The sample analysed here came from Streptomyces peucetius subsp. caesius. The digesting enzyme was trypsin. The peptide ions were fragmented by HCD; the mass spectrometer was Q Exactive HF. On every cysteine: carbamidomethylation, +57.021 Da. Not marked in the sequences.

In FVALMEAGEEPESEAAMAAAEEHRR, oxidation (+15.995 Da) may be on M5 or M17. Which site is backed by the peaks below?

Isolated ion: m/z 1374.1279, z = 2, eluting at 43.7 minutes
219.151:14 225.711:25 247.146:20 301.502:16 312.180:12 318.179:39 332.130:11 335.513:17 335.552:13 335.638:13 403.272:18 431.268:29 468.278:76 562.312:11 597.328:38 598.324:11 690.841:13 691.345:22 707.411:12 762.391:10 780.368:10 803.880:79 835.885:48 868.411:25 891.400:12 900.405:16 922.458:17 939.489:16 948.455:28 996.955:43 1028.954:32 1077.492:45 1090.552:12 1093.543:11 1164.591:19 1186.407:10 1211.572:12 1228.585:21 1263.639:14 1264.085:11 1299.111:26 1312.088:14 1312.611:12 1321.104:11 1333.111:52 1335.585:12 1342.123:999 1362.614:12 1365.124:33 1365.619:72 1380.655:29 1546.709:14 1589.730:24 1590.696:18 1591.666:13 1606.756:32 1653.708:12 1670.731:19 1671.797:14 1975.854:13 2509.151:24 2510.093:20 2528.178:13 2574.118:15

The modification is on M17: FVALMEAGEEPESEAAM(ox)AAAEEHRR. Take y15++ at 835.885, y19++ at 1028.954 and b10 at 1077.492: this evidence fits M17 and not M5.

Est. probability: 0.99
Assignments: a2 (219.151); b2 (247.146); b3 (318.179); MEA internal (332.130); a4 (403.272); b4 (431.268); y3 (468.278); b5 (562.312); y4 (597.328); b6 (691.345); b7 (762.391); y6-NH3 (780.368); y15-CH4SO++ (803.880); y15++ (835.885); y16-CH4SO++ (868.411); y16-H2O++ (891.400); y16++ (900.405); y8-NH3 (922.458); y8 (939.489); b9 (948.455); y19-CH4SO++ (996.955); y19++ (1028.954); b10 (1077.492); y11-CH4SO (1164.591); y11-NH3 (1211.572); y11 (1228.585); prec-CH4SO++ (1342.123); prec-H2O++ (1365.124); prec-NH3++ (1365.619); b15 (1590.696); y15-CH4SO (1606.756); y15-NH3 (1653.708); y15 (1670.731); b24-CH4SO (2509.151)